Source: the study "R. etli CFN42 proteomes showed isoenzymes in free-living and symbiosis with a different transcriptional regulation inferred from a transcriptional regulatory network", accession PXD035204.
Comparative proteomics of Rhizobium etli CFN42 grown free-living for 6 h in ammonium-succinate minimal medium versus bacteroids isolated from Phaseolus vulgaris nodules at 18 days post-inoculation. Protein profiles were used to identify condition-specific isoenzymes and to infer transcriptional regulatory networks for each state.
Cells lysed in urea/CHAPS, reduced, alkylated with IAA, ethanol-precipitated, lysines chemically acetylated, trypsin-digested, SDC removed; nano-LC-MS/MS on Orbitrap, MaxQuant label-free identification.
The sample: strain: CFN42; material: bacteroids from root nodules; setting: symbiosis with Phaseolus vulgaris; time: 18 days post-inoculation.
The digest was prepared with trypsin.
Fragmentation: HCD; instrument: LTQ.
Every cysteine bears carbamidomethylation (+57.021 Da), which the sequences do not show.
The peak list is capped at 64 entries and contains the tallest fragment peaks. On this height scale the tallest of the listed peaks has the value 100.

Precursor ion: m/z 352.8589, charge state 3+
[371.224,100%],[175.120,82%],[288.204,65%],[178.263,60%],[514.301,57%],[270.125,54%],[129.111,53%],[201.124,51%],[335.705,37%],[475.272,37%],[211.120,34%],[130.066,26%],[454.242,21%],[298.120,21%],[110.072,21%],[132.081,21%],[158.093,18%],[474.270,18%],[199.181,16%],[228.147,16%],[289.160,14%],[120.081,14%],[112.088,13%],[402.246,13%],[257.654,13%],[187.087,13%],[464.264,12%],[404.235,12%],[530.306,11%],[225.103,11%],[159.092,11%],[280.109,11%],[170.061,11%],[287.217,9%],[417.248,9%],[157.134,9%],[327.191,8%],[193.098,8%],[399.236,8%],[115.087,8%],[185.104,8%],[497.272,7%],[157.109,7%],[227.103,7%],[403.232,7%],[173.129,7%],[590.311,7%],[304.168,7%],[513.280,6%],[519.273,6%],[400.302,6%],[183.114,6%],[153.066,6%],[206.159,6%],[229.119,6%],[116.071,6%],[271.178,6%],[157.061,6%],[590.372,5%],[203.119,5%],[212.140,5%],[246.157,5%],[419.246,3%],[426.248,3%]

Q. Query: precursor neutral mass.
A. The neutral mass is 1055.555 Da, from (m/z − 1.00728) × 3.

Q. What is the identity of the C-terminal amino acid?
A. Arginine, R.

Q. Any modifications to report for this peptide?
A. No reportable modification.

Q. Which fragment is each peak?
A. 175.120 (y1 +R), 288.204 (y2 +I), 417.248 (y3 +E), 514.301 (y4 +P), 257.654 (y4(2+)), 335.705 (y5(2+) +R), 371.224 (y6(2+) +A), 464.264 (y7(2+) +W), 157.109 (y1-H2O), 158.093 (y1-NH3), 271.178 (y2-NH3), 399.236 (y3-H2O), 497.272 (y4-NH3), 327.191 (y5-NH3(2+)), 298.120 (b2-H2O), 454.242 (internal ARPE), 112.088 (imm R-NH3), 159.092 (imm W)

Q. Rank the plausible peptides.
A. EWARPEIR - 99%

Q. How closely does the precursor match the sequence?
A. Compared with the calculated m/z (352.8577), the error amounts to +3.4 ppm.

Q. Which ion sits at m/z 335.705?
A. Assignment for m/z 335.705: y5(2+), i.e. the last 5 residues (RPEIR), charge 2+.

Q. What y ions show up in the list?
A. y1, y2, y3, y4, y5, y6 and y7.